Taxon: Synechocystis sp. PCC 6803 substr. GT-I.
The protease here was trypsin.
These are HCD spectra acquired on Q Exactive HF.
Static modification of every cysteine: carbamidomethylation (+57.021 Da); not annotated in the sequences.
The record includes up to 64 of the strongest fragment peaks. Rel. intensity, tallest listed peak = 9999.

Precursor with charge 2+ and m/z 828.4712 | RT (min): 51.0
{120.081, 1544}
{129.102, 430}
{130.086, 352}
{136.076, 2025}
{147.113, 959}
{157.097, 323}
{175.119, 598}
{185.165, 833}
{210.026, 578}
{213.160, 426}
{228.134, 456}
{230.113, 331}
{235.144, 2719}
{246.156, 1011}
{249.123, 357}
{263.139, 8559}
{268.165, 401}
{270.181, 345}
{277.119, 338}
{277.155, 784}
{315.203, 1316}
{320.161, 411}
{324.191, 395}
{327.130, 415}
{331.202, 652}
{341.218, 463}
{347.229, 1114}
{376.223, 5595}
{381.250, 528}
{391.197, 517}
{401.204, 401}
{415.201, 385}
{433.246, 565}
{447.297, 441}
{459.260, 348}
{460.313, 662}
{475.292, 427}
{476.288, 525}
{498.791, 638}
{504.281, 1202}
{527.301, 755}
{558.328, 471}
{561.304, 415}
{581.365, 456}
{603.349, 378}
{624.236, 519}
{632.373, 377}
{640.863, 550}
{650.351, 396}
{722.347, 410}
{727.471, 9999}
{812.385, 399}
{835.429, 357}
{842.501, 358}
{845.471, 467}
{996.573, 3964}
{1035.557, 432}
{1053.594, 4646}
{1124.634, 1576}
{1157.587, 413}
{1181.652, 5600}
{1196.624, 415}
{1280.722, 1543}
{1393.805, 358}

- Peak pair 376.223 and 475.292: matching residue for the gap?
  Difference 99.069, in line with valine (V) (residue mass 99.068).

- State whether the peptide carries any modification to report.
  Nope.

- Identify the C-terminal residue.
  Lysine (K)

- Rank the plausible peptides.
  VYLVGAGPGDPGLITVK
Probability: 99%

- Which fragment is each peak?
  y1-H2O at 129.10; y1-NH3 at 130.09; immonium Y at 136.08; y1 at 147.11; int. VG at 157.10; int. LV-CO at 185.17; int. LV at 213.16; int. VGA at 228.13; a2 at 235.14; b2 at 263.14; int. PGL at 268.17; int. LVG at 270.18; int. YL at 277.16; int. GPGD at 327.13; int. LVGA at 341.22; y3 at 347.23; b3 at 376.22; int. PGLI at 381.25; int. YLVG at 433.25; a4 at 447.30; y4 at 460.31; b4 at 475.29; y10++ at 498.79; y11++ at 527.30; int. PGLITV at 581.37; b6 at 603.35; y14++ at 640.86; y7 at 727.47; y8 at 842.50; y10 at 996.57; y11 at 1053.59; y12 at 1124.63; y13 at 1181.65; b13 at 1196.62; y14 at 1280.72; y15 at 1393.81